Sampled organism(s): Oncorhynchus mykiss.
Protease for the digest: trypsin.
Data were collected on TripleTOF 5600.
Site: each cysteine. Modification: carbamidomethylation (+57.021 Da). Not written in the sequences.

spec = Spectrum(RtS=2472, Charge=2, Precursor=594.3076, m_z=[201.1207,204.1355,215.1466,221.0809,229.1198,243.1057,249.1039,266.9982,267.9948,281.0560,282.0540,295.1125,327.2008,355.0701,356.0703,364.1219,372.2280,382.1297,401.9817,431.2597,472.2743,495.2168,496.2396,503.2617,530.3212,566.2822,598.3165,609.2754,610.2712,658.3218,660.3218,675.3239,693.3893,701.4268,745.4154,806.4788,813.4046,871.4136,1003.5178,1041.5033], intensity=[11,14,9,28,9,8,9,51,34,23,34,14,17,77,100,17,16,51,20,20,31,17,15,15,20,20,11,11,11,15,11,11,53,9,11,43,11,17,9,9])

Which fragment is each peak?
y7+ 693.3893 | b3+ 382.1297 | y8+ 806.4788 | y9++ 472.2743 | y6+ 530.3212 | y5+ 431.2597 | b4+ 495.2168 | b3-H2O+ 364.1219 | internal VGGL 327.2008 | y2+ 204.1355 | b10+ 1041.5033

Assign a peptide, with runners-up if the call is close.
DEHLYVGGLGK (confident)

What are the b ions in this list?
b3, b4 and b10.

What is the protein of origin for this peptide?
Soluble calcium-activated nucleotidase 1 (LOC110487067, A0A8C7VLI7), residues 247 to 257; the same sequence is also encoded elsewhere (other genes: 1).